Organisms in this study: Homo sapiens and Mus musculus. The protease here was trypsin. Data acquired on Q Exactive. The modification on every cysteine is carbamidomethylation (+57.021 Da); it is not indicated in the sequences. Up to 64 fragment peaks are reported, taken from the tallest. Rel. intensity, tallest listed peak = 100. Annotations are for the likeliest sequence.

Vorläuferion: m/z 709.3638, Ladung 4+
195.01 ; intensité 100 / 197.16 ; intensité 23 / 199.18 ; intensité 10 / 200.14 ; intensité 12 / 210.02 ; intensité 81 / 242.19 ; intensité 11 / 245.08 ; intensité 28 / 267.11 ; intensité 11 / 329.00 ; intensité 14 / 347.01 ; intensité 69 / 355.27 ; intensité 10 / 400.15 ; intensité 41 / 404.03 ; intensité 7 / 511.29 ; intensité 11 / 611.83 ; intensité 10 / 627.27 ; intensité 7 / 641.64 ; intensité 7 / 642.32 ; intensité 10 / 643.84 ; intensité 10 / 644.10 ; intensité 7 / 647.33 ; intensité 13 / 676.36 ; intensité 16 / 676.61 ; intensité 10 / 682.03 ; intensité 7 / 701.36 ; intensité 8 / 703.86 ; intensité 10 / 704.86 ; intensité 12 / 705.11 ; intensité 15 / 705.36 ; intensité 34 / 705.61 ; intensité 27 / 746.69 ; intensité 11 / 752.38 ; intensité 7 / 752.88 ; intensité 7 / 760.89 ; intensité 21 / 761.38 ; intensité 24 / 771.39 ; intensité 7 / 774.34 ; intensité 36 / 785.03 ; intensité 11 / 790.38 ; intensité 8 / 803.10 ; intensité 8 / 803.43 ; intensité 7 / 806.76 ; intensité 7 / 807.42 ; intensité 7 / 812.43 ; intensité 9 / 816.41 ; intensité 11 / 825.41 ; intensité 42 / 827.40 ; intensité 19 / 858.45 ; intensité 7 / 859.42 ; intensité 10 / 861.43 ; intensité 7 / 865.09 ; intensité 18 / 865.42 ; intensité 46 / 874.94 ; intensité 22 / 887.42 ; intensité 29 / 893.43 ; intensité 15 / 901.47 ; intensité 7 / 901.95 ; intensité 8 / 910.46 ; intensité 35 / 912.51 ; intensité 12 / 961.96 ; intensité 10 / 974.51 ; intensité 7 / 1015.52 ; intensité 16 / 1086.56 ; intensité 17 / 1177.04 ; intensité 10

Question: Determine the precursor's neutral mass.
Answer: In daltons, 2833.426, from (m/z − 1.00728) × 4.

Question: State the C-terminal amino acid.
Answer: It is aspartate (D).

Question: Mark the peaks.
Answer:
400.15 y3
627.27 y5
774.34 y6
887.42 y7
1015.52 y8
1086.56 y9
771.39 y13 2+
893.43 y15 2+
961.96 y16 2+
641.64 y16 3+
827.40 y21 3+
865.09 y22 3+
242.19 b2
355.27 b3
200.14 b5 3+
912.51 b8
647.33 b11 2+
703.86 b12 2+
760.89 b13 2+
825.41 b14 2+
874.94 b15 2+
910.46 b16 2+
974.51 b17 2+
812.43 b21 3+
245.08 y2-H2O
752.38 b13-NH3 2+
816.41 b14-H2O 2+
901.47 b16-H2O 2+
901.95 b16-NH3 2+
704.86 precursor-H2O 4+
705.11 precursor-NH3 4+
267.11 internal-HE
705.36 precursor-NH3 4+ M+1
705.61 precursor-NH3 4+ M+2
752.88 b13-NH3 2+ M+1
761.38 b13 2+ M+1
865.42 y22 3+ M+1

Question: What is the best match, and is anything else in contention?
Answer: KIIKDGEQHEDLNEVAKLFNIHED
How sure: confident, 99%

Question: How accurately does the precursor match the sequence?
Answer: Computed m/z 709.3634, giving +0.5 ppm error.